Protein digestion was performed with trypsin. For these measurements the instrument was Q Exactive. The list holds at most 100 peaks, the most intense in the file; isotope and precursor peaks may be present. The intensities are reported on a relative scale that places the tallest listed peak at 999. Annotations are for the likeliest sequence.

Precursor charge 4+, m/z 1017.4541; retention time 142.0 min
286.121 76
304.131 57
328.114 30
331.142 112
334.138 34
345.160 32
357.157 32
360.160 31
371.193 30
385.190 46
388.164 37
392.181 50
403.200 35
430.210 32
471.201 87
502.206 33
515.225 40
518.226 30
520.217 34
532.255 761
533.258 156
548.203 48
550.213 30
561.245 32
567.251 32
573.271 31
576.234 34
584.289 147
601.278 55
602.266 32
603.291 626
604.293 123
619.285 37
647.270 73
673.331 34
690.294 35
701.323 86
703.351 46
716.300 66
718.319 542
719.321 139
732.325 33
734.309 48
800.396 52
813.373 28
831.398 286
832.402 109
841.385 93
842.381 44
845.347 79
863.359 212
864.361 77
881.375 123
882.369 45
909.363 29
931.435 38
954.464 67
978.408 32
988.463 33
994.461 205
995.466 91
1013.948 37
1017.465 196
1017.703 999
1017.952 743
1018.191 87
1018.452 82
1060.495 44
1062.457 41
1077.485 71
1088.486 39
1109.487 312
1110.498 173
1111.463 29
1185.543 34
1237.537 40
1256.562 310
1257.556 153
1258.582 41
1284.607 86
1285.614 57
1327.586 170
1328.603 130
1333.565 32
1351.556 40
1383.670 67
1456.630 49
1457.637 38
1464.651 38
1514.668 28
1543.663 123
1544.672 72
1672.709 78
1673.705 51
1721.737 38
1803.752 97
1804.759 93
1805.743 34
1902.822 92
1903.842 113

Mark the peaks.
532.26 y4, 603.29 y5, 718.32 y6, 1109.49 y9, 1256.56 y10, 831.40 y7, 863.36 b8-H2O, 994.46 y8, 1110.50 y9 isotope, 1327.59 y11, 533.26 y4 isotope, 1257.56 y10 isotope, 719.32 y6 isotope, 1543.66 y13, 604.29 y5 isotope, 881.38 b8, 331.14 int C(+57.02)AV, 832.40 y7 isotope, 1803.75 y15, 1804.76 y15 isotope, 1902.82 y16, 995.47 y8 isotope, 471.20 int PVC(+57.02)N, 1672.71 y14, 864.36 b8-H2O isotope, 286.12 b3-H2O, 647.27 b6, 1544.67 y13 isotope, 1077.49 b10, 716.30 b7-H2O, 304.13 b3, 1673.71 y14 isotope, 392.18 int DYL, 1456.63 y12, 734.31 b7, 385.19 b4-H2O, 1351.56 b12, 1237.54 b11, 515.23 y4-NH3, 1721.74 b16, 1464.65 b13, 1457.64 y12 isotope, 388.16 int C(+57.02)NI, 403.20 b4, 334.14 int AFD, 978.41 b9, 345.16 int IC(+57.02)A, 1333.57 b12-H2O, 430.21 int C(+57.02)AVV, 357.16 int PVC(+57.02), 360.16 int VME, 518.23 b5, 371.19 int IGAE

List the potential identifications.
AMTVDESFPVC(+57.02)NIGAEIC(+57.02)AVVMESEAFDYLDAPMER, probability 0.99

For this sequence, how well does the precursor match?
The m/z calculates to 1017.4526, so the error is +1.4 ppm.

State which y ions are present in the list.
y4, y5, y6, y7, y8, y9, y10, y11, y12, y13, y14, y15 and y16.